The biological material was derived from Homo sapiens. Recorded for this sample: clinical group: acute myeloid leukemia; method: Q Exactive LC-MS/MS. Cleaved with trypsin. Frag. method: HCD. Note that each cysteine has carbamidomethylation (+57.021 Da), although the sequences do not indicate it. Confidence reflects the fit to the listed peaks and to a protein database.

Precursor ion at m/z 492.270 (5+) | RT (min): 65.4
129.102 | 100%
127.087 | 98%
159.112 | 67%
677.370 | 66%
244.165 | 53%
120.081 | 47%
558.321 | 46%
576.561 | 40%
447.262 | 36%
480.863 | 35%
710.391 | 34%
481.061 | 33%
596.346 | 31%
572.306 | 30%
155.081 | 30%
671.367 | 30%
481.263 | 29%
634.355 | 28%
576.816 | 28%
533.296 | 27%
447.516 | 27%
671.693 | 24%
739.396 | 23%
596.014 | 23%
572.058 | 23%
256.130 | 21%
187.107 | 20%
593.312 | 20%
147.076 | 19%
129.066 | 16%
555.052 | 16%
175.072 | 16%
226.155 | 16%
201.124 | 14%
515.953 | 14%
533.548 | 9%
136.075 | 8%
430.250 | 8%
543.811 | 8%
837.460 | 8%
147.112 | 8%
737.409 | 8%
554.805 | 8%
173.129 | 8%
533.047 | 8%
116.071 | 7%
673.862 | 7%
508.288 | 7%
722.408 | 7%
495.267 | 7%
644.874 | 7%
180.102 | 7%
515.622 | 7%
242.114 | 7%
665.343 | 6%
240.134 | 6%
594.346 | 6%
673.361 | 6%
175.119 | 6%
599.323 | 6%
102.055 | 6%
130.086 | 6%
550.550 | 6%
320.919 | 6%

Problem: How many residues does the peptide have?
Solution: Peptide length = 24 residues.

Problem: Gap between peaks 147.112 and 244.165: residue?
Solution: The distance between the peaks is 97.053, which fits the residue mass of proline (P), 97.053.

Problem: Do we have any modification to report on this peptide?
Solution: No, none.

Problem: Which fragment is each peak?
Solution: 147.11 -> y1; 244.17 -> y2; 558.32 -> y6; 508.29 -> y10++; 543.81 -> y11++; 673.36 -> y13++; 737.41 -> y14++; 515.62 -> y15+++; 596.01 -> y17+++; 634.36 -> y18+++; 677.37 -> y19+++; 710.39 -> y20+++; 739.40 -> y21+++; 480.86 -> y23^5; 155.08 -> b2; 242.11 -> b3; 129.10 -> y1-H2O; 130.09 -> y1-NH3; 226.16 -> y2-H2O; 599.32 -> y12-NH3++; 127.09 -> a2; 102.06 -> imm(E); 481.06 -> y23^5 isotope; 481.26 -> y23^5 2nd isotope; 596.35 -> y17+++ isotope; 673.86 -> y13++ isotope

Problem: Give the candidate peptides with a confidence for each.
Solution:
#1 GPSSVEDIKAKMQASIEKGGSLPK	99%